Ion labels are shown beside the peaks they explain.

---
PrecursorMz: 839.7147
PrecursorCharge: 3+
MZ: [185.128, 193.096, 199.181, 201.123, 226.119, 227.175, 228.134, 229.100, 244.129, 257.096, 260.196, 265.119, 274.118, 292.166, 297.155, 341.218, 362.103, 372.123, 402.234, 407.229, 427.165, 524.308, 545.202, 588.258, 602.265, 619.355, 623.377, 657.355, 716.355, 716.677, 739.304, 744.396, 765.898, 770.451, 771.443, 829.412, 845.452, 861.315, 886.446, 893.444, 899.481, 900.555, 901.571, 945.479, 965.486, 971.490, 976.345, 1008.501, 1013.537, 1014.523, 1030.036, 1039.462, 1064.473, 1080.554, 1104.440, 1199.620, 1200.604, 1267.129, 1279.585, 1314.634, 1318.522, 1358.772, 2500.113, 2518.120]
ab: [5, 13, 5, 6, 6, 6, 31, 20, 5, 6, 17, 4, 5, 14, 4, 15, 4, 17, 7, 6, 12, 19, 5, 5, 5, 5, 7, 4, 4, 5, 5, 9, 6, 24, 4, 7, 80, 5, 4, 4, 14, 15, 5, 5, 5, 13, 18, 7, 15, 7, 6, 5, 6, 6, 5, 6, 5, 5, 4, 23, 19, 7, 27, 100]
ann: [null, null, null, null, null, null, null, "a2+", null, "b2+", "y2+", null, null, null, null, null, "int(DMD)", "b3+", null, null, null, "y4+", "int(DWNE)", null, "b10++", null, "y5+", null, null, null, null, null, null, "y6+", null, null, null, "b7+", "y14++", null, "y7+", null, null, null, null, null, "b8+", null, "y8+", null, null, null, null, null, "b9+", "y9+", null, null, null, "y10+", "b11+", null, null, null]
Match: C(pyrocam)IDMDKDDKVDWNEFVTYLK (0.75); or something unlisted (0.25)

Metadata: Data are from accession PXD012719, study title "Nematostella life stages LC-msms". This one is from Nematostella vectensis. Enzyme used for proteolysis: trypsin. Instrument for these spectra: Q Exactive. Fragment peaks have been charge-reduced to 1+ wherever their charge could be determined.